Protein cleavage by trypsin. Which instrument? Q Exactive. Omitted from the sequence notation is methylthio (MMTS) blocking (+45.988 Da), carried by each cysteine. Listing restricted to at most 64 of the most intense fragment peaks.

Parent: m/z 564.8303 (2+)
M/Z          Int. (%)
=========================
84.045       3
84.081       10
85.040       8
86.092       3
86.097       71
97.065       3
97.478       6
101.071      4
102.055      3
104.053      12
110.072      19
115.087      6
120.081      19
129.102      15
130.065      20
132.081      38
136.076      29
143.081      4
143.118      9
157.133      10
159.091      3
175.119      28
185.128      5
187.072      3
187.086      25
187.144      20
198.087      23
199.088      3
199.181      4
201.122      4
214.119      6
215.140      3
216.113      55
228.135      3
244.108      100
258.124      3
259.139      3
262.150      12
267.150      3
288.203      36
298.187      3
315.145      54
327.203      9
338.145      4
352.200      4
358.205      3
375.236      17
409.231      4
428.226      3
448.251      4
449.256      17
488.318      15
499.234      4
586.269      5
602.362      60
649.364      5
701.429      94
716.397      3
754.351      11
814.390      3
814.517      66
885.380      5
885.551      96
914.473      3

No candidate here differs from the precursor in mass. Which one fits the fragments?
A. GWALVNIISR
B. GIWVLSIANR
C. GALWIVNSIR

GWALVNIISR (A).

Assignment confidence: confident
Ion assignments: [(86.097, "imm. L/I"), (157.133, "int AL-CO"), (159.091, "imm. W"), (175.119, "y1"), (185.128, "int AL"), (201.122, "int IS"), (214.119, "int VN"), (216.113, "a2"), (228.135, "int NI"), (244.108, "b2"), (258.124, "int WA"), (262.150, "y2"), (315.145, "b3"), (327.203, "int LVN"), (358.205, "y3-NH3"), (375.236, "y3"), (428.226, "b4"), (488.318, "y4"), (602.362, "y5"), (701.429, "y6"), (814.517, "y7"), (885.551, "y8")]